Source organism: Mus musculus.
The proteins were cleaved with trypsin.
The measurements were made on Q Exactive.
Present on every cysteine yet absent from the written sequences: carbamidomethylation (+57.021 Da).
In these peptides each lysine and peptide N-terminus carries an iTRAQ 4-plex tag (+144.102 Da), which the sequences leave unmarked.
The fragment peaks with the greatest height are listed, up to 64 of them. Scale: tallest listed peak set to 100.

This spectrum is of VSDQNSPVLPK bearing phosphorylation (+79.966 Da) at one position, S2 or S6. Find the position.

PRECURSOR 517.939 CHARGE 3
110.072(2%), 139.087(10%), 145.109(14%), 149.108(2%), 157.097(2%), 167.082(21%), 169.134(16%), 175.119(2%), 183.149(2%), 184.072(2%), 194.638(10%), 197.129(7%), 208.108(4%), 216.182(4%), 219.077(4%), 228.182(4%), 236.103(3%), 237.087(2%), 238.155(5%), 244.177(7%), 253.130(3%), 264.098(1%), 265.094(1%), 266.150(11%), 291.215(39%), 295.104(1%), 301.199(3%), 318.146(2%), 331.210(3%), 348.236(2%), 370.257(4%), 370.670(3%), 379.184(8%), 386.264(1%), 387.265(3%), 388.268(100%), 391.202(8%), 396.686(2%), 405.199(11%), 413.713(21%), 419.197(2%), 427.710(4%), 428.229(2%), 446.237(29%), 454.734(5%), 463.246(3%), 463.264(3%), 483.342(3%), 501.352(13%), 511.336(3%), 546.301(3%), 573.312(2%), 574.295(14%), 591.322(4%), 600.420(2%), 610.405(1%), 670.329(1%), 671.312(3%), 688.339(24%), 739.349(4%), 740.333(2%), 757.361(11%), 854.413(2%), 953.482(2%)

S6 fits b3 at 446.237, b4 at 574.295 and b5 at 688.339; the alternative, S2, fails to. VSDQNS(+79.97)PVLPK, modified at S6.

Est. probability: 99%
Ions assigned: {"whole tag": 145.109, "int. PV-CO": 169.134, "y2++": 194.638, "int. PV": 197.129, "a1": 216.182, "b1": 244.177, "y1": 291.215, "b2": 331.210, "y2-H2O": 370.257, "y2": 388.268, "b3-H2O": 428.229, "b3": 446.237, "y3-H2O": 483.342, "y3": 501.352, "a4": 546.301, "b4": 574.295, "y4": 600.420, "b5-H2O": 670.329, "b5-NH3": 671.312, "b5": 688.339, "b6-H3PO4": 757.361, "b7-H3PO4": 854.413, "b8-H3PO4": 953.482}